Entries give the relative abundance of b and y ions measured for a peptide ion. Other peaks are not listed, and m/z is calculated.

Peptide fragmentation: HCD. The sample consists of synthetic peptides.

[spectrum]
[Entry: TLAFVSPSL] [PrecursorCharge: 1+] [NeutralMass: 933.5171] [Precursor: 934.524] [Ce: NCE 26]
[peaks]
(215.139, 8%) [b2]
(219.134, 7%) [y2]
(286.176, 35%) [b3]
(316.187, 84%) [y3]
(403.219, 100%) [y4]
(433.245, 52%) [b4]
(532.313, 36%) [b5]
(619.345, 45%) [b6]
(649.356, 10%) [y6]
(716.398, 5%) [b7]
(720.393, 6%) [y7]
(803.430, 3%) [b8]

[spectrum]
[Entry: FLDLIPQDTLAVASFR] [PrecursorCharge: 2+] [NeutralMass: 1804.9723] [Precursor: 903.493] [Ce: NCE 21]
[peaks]
(175.119, 1%) [y1]
(261.160, 3%) [b2]
(322.187, 1%) [y2]
(376.187, 12%) [b3]
(409.219, 3%) [y3]
(480.257, 5%) [y4]
(489.271, 50%) [b4]
(490.264, 12%) [y9²⁺]
(579.325, 2%) [y5]
(602.355, 53%) [b5]
(602.820, 13%) [y11²⁺]
(650.362, 2%) [y6]
(659.362, 2%) [y12²⁺]
(699.408, 1%) [b6]
(715.904, 1%) [y13²⁺]
(763.446, 1%) [y7]
(773.417, 1%) [y14²⁺]
(827.466, 1%) [b7]
(864.494, 1%) [y8]
(942.493, 1%) [b8]
(979.521, 1%) [y9]
(1043.541, 1%) [b9]
(1107.579, 1%) [y10]
(1156.625, 1%) [b10]
(1204.632, 100%) [y11]
(1227.662, 1%) [b11]
(1317.716, 4%) [y12]
(1326.730, 1%) [b12]
(1397.767, 1%) [b13]
(1430.800, 1%) [y13]
(1484.800, 1%) [b14]
(1545.827, 1%) [y14]

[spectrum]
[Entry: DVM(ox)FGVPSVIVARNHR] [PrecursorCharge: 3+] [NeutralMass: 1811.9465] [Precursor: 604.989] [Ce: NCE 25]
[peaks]
(175.119, 4%) [y1]
(215.103, 12%) [b2]
(362.138, 34%) [b3]
(509.206, 4%) [b4]
(526.310, 1%) [y9²⁺]
(566.228, 5%) [b5]
(574.836, 65%) [y10²⁺]
(624.370, 14%) [y11²⁺]
(652.881, 88%) [y12²⁺]
(665.296, 3%) [b6]
(726.415, 100%) [y13²⁺]
(799.933, 34%) [y14²⁺]

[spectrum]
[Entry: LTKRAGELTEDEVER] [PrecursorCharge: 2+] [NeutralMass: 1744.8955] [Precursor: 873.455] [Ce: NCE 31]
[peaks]
(175.119, 77%) [y1]
(215.139, 5%) [b2]
(304.162, 5%) [y2]
(403.230, 27%) [y3]
(499.335, 19%) [b4]
(532.273, 100%) [y4]
(607.822, 10%) [b11²⁺]
(647.299, 23%) [y5]
(672.344, 11%) [b12²⁺]
(702.342, 10%) [y12²⁺]
(756.436, 21%) [b7]
(766.389, 5%) [y13²⁺]
(776.342, 5%) [y6]
(786.399, 4%) [b14²⁺]
(877.390, 10%) [y7]
(990.474, 18%) [y8]
(1099.611, 12%) [b10]
(1176.538, 19%) [y10]
(1214.638, 56%) [b11]
(1247.575, 32%) [y11]
(1343.680, 15%) [b12]
(1571.791, 12%) [b14]

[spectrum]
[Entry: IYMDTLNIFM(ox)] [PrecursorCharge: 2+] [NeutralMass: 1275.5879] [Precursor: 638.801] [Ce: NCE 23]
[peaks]
(166.053, 100%) [y1]
(277.155, 29%) [b2]
(313.122, 98%) [y2]
(426.206, 22%) [y3]
(523.222, 10%) [b4]
(540.249, 30%) [y4]
(624.270, 10%) [b5]
(653.333, 10%) [y5]
(737.354, 16%) [b6]
(851.397, 28%) [b7]
(869.407, 14%) [y7]
(964.481, 44%) [b8]
(1000.448, 17%) [y8]
(1111.549, 23%) [b9]

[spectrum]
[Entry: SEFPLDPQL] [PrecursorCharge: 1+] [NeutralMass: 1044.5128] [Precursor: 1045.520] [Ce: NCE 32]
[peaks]
(217.082, 14%) [b2]
(260.160, 14%) [y2]
(357.213, 100%) [y3]
(364.150, 6%) [b3]
(461.203, 6%) [b4]
(472.240, 12%) [y4]
(574.287, 2%) [b5]
(682.377, 28%) [y6]
(689.314, 2%) [b6]
(829.445, 8%) [y7]

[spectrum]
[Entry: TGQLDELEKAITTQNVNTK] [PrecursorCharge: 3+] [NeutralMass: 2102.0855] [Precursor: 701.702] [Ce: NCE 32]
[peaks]
(147.113, 8%) [y1]
(159.076, 34%) [b2]
(248.160, 14%) [y2]
(287.135, 71%) [b3]
(352.190, 2%) [y6²⁺]
(362.203, 30%) [y3]
(400.219, 13%) [b4]
(402.714, 5%) [y7²⁺]
(453.238, 5%) [y8²⁺]
(461.272, 14%) [y4]
(507.759, 4%) [b9²⁺]
(515.246, 6%) [b5]
(543.277, 11%) [b10²⁺]
(575.315, 34%) [y5]
(609.346, 18%) [y11²⁺]
(644.289, 5%) [b6]
(650.343, 2%) [b12²⁺]
(673.867, 11%) [y12²⁺]
(703.373, 29%) [y6]
(730.409, 16%) [y13²⁺]
(757.373, 6%) [b7]
(794.931, 23%) [y14²⁺]
(804.421, 50%) [y7]
(852.444, 65%) [y15²⁺]
(886.415, 10%) [b8]
(905.469, 100%) [y8]
(908.986, 60%) [y16²⁺]
(973.015, 10%) [y17²⁺]
(1001.526, 14%) [y18²⁺]
(1014.510, 6%) [b9]
(1018.553, 30%) [y9]
(1085.547, 28%) [b10]
(1089.590, 32%) [y10]
(1198.631, 8%) [b11]
(1217.685, 9%) [y11]
(1346.727, 4%) [y12]

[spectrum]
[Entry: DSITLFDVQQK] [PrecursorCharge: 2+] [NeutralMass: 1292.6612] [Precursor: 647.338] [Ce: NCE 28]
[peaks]
(147.113, 4%) [y1]
(203.066, 11%) [b2]
(275.171, 8%) [y2]
(316.150, 12%) [b3]
(382.701, 1%) [y6²⁺]
(403.230, 11%) [y3]
(417.198, 27%) [b4]
(439.243, 2%) [y7²⁺]
(489.766, 2%) [y8²⁺]
(502.298, 19%) [y4]
(530.282, 4%) [b5]
(546.308, 1%) [y9²⁺]
(617.325, 31%) [y5]
(677.350, 2%) [b6]
(764.394, 100%) [y6]
(792.377, 1%) [b7]
(877.478, 50%) [y7]
(891.446, 1%) [b8]
(978.525, 84%) [y8]
(1019.504, 1%) [b9]
(1091.609, 4%) [y9]
(1147.563, 1%) [b10]

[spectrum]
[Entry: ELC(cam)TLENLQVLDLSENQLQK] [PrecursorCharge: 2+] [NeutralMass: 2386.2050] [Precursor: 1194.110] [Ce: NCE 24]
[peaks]
(147.113, 6%) [y1]
(243.134, 2%) [b2]
(275.171, 16%) [y2]
(388.255, 18%) [y3]
(403.165, 11%) [b3]
(504.212, 16%) [b4]
(516.314, 10%) [y4]
(617.296, 17%) [b5]
(630.357, 24%) [y5]
(746.339, 19%) [b6]
(759.400, 22%) [y6]
(846.432, 82%) [y7]
(860.382, 16%) [b7]
(942.507, 1%) [y16²⁺]
(959.516, 33%) [y8]
(973.466, 42%) [b8]
(993.031, 1%) [y17²⁺]
(1073.046, 7%) [y18²⁺]
(1074.543, 83%) [y9]
(1101.525, 20%) [b9]
(1129.589, 1%) [y19²⁺]
(1187.627, 100%) [y10]
(1200.593, 30%) [b10]
(1286.695, 58%) [y11]
(1313.677, 13%) [b11]
(1414.754, 59%) [y12]
(1428.704, 8%) [b12]
(1527.838, 20%) [y13]
(1541.788, 7%) [b13]
(1628.820, 3%) [b14]
(1641.881, 27%) [y14]
(1757.863, 1%) [b15]
(1770.923, 26%) [y15]
(1871.906, 2%) [b16]
(1884.007, 6%) [y16]
(1985.055, 3%) [y17]
(1999.964, 1%) [b17]

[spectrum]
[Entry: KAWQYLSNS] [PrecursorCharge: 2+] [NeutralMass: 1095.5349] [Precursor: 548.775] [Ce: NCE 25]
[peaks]
(106.050, 25%) [y1]
(200.139, 8%) [b2]
(220.093, 44%) [y2]
(307.125, 39%) [y3]
(339.174, 9%) [b5²⁺]
(386.219, 17%) [b3]
(395.716, 13%) [b6²⁺]
(420.209, 10%) [y4]
(439.232, 15%) [b7²⁺]
(496.253, 5%) [b8²⁺]
(514.277, 31%) [b4]
(583.272, 15%) [y5]
(677.341, 65%) [b5]
(711.331, 4%) [y6]
(790.425, 100%) [b6]
(877.457, 65%) [b7]
(991.500, 22%) [b8]

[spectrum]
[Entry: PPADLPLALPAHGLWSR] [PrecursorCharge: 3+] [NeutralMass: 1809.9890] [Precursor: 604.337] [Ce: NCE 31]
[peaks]
(175.119, 8%) [y1]
(266.150, 7%) [b3]
(378.201, 41%) [y6²⁺]
(381.177, 17%) [b4]
(413.720, 9%) [y7²⁺]
(448.230, 5%) [y3]
(462.246, 100%) [y8²⁺]
(494.261, 19%) [b5]
(518.788, 9%) [y9²⁺]
(561.314, 7%) [y4]
(597.338, 9%) [b12²⁺]
(618.336, 37%) [y5]
(625.848, 9%) [b13²⁺]
(659.375, 20%) [y12²⁺]
(704.398, 20%) [b7]
(715.917, 7%) [y13²⁺]
(755.395, 23%) [y6]
(775.430, 66%) [b15²⁺]
(775.435, 66%) [b8]
(826.432, 26%) [y7]
(857.475, 16%) [y16²⁺]
(888.519, 29%) [b9]
(923.485, 92%) [y8]
(1036.569, 8%) [y9]
(1056.609, 8%) [b11]
(1107.606, 7%) [y10]
(1317.743, 7%) [y12]

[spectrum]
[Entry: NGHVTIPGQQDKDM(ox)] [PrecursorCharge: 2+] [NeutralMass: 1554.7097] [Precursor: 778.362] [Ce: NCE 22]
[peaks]
(166.053, 11%) [y1]
(309.131, 17%) [b3]
(408.199, 20%) [b4]
(509.247, 10%) [b5]
(622.331, 53%) [b6]
(638.326, 4%) [b12²⁺]
(692.830, 36%) [y12²⁺]
(695.839, 18%) [b13²⁺]
(934.393, 100%) [y8]
(1047.478, 8%) [y9]
(1148.525, 21%) [y10]
(1247.594, 13%) [y11]